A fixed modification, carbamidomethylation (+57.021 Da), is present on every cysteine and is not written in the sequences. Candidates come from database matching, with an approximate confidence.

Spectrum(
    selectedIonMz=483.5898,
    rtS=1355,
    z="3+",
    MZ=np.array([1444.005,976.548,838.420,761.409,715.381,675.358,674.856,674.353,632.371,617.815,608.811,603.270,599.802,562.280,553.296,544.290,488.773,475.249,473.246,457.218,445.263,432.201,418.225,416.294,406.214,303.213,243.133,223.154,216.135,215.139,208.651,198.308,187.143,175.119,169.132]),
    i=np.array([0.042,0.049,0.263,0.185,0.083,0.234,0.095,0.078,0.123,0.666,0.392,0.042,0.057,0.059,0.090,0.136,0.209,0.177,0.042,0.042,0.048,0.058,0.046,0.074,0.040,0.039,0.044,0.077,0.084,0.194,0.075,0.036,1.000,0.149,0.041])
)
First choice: TLEESKETDIKR (near certain)
Mods: none
Precursor mass error: -2.9 ppm
Intensity explained: 74%
Backbone bonds with an ion: 10 of 11
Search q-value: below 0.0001
Order not shown by the fragments: T8-D9
Annotation: 175.119 y1 +R | 303.213 y2 +K | 416.294 y3 +I | 208.651 y3^2 | 632.371 y5 +TD | 761.409 y6 +E | 445.263 y7^2 +K | 976.548 y8 +S | 488.773 y8^2 | 553.296 y9^2 +E | 617.815 y10^2 +E | 674.353 y11^2 +L | 215.139 b2 +TL | 544.290 y9-H2O^2 | 608.811 y10-H2O^2 | 187.143 a2 | 216.135 int(SK) | 243.133 int(LE) | 674.856 y11^2 iso1

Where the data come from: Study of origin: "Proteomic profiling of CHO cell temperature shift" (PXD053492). The analysed material came from Cricetulus griseus. Sample details: strain: CHO-K1 (monoclonal antibody producing); material: cells; medium: SFM-II; treatment: temperature shift to 31 °C. Proteolysis was carried out with trypsin. Fragmentation was carried out by HCD, with Orbitrap Eclipse as the instrument.